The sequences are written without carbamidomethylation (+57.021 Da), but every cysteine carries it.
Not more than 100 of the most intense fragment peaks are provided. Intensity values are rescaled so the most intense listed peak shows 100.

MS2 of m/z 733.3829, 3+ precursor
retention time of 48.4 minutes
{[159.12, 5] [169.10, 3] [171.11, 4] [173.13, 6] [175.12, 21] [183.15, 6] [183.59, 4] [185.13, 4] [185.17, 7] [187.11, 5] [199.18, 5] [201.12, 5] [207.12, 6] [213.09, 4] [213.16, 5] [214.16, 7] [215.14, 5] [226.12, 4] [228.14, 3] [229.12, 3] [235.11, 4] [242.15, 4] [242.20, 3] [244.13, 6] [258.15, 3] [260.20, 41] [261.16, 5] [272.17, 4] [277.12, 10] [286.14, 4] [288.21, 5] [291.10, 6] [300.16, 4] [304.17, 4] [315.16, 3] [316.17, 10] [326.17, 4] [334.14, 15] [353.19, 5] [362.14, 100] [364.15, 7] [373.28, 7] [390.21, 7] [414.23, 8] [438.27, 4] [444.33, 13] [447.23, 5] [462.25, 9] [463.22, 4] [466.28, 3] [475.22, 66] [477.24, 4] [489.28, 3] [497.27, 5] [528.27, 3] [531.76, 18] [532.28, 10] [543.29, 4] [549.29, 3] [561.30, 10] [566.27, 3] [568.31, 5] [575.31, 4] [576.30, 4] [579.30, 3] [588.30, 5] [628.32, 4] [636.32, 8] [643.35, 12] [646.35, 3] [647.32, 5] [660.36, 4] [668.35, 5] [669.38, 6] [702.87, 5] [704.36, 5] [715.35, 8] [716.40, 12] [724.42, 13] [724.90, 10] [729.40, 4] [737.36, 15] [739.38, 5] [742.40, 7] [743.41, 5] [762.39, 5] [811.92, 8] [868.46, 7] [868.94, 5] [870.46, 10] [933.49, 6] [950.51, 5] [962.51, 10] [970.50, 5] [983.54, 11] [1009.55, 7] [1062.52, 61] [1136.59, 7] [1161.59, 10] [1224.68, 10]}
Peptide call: VSFELFADKVPK[Succinyl]TAENFR
Confidence: probable
Close rivals: none in contention
PTMs: succinylation on K12
Elemental formula: C101H152N24O31
Calculated mass: 2197.1055 Da
Share of listed intensity explained: 24%
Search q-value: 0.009
From protein: Peptidyl-prolyl cis-trans isomerase A (PPIA, P62937)
Residues: 20-37
Matched peaks:
a2	159.12
b2-H2O	169.10
y1	175.12
b2	187.11
b3-H2O	316.17
int(SFE)	364.15
int(FEL)	390.21
int(ADKV)	414.23
b4	463.22
y8++	531.76
b5	576.30
y5	636.32
y11++	702.87
y6	737.36
y13++	811.92
y14++	868.46
y8	1062.52
b10	1136.59
y9	1161.59

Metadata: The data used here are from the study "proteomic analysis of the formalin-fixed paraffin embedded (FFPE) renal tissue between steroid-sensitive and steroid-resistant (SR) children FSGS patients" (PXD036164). The sample is from Homo sapiens. Digestion protease: trypsin. Precursors were fragmented using HCD; instrument: Q Exactive HF.